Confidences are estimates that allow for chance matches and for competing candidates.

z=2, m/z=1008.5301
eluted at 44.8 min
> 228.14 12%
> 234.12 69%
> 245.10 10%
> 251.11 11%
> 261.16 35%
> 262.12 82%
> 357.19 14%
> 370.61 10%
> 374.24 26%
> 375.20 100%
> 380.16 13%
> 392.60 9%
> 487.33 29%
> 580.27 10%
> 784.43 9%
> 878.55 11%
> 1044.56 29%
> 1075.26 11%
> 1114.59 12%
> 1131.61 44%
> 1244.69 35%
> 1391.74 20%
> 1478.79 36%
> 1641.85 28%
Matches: {"NFLYSFLSSENNILLNK": 0.99}
Elemental formula: C93H142N22O28 | Calculated monoisotopic mass: 2015.0364 Da | Error: +4.6 ppm | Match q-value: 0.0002 | Order taken from the database: N1-F2, S9-I13, N16-K17
Assignments: 228.14: int NI | 234.12: a2 | 251.11: int YS | 261.16: y2 | 262.12: b2 | 357.19: b3-H2O | 374.24: y3 | 375.20: b3 | 487.33: y4 | 1044.56: y9 | 1114.59: y10-NH3 | 1131.61: y10 | 1244.69: y11 | 1391.74: y12 | 1478.79: y13 | 1641.85: y14

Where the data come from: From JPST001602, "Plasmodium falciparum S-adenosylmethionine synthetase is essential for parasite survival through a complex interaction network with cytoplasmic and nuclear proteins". The sample: organism: Plasmodium falciparum; strain: NF54; extract: streptavidin pull-down of biotinylated proteins; method: nanoLC-MS/MS Orbitrap Exploris 480 DDA positive mode. The proteins had been digested by trypsin. Fragmentation: HCD.